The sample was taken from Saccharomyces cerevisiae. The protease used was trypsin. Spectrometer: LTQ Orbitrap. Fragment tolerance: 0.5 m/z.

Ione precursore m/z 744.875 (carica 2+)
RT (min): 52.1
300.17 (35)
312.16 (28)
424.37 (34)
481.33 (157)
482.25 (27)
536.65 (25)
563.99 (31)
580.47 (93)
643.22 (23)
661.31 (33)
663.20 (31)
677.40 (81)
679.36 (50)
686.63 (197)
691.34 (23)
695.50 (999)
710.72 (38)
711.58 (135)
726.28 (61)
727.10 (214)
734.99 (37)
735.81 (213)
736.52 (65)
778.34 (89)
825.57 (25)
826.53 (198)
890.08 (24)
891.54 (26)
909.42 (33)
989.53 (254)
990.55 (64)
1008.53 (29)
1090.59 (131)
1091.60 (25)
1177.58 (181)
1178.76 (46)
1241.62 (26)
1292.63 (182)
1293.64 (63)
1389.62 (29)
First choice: VPDSTYDMVGGLTK(+6.02) - almost certain, 99%
Modified residues: a heavy SILAC label on K14
Monoisotopic mass: 1487.7273 Da
Explained intensity: 78%
From protein: 26S proteasome regulatory subunit 8 homolog (RPT6, Q01939)
Residues: 142-155
Organism: Saccharomyces cerevisiae
Order not fixed by the main ion series: G11-K14
Ions assigned: 312.16: b3 | 424.37: y4 | 481.33: y5 | 580.47: y6 | 663.20: b6 | 686.63: y13-18^2 | 695.50: y13^2 | 711.58: y7 | 735.81: precursor-18^2 | 778.34: b7 | 826.53: y8 | 909.42: b8 | 989.53: y9 | 1008.53: b9 | 1090.59: y10 | 1091.60: y10 iso1 | 1177.58: y11 | 1178.76: y11 iso1 | 1292.63: y12 | 1293.64: y12 iso1 | 1389.62: y13